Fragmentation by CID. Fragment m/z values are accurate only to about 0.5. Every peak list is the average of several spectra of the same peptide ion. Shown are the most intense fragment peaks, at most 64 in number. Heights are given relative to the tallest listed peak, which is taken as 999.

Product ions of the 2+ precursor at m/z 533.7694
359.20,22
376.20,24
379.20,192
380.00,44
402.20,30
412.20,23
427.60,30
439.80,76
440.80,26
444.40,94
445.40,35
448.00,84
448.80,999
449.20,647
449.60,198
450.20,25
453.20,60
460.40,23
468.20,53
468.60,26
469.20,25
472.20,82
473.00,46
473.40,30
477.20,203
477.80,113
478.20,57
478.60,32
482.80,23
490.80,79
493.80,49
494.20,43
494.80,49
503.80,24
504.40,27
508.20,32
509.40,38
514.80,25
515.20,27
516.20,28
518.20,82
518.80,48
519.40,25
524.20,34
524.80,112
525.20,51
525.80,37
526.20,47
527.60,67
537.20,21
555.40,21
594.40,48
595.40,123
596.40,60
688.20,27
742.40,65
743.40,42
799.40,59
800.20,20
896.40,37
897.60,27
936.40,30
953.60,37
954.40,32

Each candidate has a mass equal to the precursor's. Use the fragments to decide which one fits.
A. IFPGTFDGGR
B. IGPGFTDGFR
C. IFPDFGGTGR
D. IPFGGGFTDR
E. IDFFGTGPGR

B, sequence IGPGFTDGFR. Compare the matched b and y ions: 3 for A, 11 for B, 4 for C, 4 for D and 3 for E.

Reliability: secure
What each peak is: [(379.20, "y3"), (448.80, "y8 2+"), (472.20, "b5"), (477.20, "y4-NH3 or y9 2+"), (494.20, "y4"), (524.80, "parent-H2O 2+"), (555.40, "b6-H2O"), (595.40, "y5"), (596.40, "y5 isotope"), (688.20, "b7"), (742.40, "y6"), (799.40, "y7"), (896.40, "y8")]